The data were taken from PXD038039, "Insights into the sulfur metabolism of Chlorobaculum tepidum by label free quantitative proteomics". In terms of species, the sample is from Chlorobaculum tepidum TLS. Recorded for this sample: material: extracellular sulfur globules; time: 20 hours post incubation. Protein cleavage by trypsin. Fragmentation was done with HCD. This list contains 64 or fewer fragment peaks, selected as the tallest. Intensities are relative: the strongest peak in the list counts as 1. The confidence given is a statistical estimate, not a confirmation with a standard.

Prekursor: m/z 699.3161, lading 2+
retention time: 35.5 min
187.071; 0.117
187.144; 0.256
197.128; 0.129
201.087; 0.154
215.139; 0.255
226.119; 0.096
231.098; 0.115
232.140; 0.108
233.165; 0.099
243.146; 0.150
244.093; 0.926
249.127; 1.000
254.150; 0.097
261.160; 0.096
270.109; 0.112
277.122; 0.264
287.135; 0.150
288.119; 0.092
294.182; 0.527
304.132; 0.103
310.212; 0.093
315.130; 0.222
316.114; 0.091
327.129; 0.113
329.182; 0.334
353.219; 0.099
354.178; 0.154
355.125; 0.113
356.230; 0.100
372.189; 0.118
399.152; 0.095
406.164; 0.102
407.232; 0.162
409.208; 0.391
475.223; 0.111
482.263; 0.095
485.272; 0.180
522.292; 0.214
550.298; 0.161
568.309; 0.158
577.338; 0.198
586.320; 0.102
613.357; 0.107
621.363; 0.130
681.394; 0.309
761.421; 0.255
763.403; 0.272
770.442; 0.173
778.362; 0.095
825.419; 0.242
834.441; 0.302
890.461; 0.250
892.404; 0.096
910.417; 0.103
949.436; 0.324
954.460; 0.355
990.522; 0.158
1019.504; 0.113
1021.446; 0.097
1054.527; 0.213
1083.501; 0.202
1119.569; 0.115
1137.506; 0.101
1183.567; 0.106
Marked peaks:
y2 +FK: 294.18
y3 +D: 409.21
y4 +I: 522.29
y5 +V: 621.36
y7 +GM[Oxidation]: 825.42
y8 +E: 954.46
y9 +E: 1083.50
b3 +AGD: 244.09
b4 +A: 315.13
y7-CH4SO: 761.42
y8-CH4SO: 890.46
y9-CH4SO: 1019.50
y10-NH3: 1137.51
a4: 287.14
internal GM[Oxidation]V: 304.13
internal DAE: 316.11
internal M[Oxidation]VID: 475.22
Possible identities:
1) AGDAEEGM[Oxidation]VIDFK, probability 99%
Modifications: oxidation on M8
Calculated monoisotopic mass: 1396.6180 Da
Error: -0.3 ppm
Bond coverage: 8 of 12
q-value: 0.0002
From protein: 6-carboxy-5,6,7,8-tetrahydropterin synthase (CT1437, Q8KCI4)
Residues: 80-92
Organism: Chlorobaculum tepidum
Measured neutral mass: 1396.618 Da